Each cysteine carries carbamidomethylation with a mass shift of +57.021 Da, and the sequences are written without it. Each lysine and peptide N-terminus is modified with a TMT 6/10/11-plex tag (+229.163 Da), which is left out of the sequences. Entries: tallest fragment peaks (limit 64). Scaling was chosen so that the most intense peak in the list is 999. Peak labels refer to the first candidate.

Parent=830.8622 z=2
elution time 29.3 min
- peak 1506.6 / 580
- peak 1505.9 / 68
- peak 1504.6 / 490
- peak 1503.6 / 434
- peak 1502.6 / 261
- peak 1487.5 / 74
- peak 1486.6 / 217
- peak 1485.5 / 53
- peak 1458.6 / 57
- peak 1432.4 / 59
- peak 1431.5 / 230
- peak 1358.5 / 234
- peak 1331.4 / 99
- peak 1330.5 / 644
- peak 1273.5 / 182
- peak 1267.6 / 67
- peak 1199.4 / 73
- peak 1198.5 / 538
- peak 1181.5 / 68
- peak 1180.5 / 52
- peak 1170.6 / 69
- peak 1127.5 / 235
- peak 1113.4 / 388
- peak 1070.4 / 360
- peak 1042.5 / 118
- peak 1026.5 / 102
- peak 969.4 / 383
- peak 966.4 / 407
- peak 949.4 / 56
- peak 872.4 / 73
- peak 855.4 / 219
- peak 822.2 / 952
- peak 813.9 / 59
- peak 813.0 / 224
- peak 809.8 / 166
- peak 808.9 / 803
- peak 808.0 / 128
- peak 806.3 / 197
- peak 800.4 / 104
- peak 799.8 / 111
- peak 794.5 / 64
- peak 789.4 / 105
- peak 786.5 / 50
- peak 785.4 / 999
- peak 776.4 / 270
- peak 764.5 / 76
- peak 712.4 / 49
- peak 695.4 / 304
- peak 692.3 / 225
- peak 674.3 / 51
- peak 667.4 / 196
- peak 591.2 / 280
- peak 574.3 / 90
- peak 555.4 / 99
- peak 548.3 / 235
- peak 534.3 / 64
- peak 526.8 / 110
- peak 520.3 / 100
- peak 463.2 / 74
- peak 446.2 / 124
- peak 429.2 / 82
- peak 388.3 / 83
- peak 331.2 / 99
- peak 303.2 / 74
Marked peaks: 303.2: y2; 331.2: b1; 388.3: b2; 446.2: y3-NH3; 463.2: y3; 520.3: a3; 534.3: y4; 548.3: b3; 574.3: y5-NH3; 591.2: y5; 667.4: a4; 674.3: y6-H2O; 692.3: y6; 695.4: b4; 789.4: y7-NH3; 806.3: y7; 822.2: parent-H2O 2+; 855.4: b5; 949.4: y8-NH3; 966.4: y8; 969.4: b6; 1042.5: a7; 1070.4: b7; 1113.4: y9; 1127.5: b8; 1170.6: a9; 1180.5: b9-H2O; 1181.5: b9-NH3; 1198.5: b9; 1199.4: b9 M+1; 1273.5: y10; 1330.5: y11; 1331.4: y11 M+1; 1358.5: b10; 1458.6: a11; 1486.6: b11; 1487.5: b11 M+1
Rank 1: TGCFCNTGACQR, 99%
Calculated monoisotopic mass: 1659.7119 Da | Intensity explained: 57% | Bond coverage: 11 of 11 | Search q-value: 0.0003 | From protein: Molybdenum cofactor sulfurase (MOCOS, Q96EN8) | Position in protein: 420-431 | Organism: Homo sapiens | Precursor neutral mass: 1659.710 Da

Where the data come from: The sample was taken from Homo sapiens. Sample conditions: fraction: 18. Digestion of the proteins employed trypsin. Which instrument and fragmentation? Orbitrap Fusion Lumos and CID. MS2 resolution: low (0.5 m/z tolerance).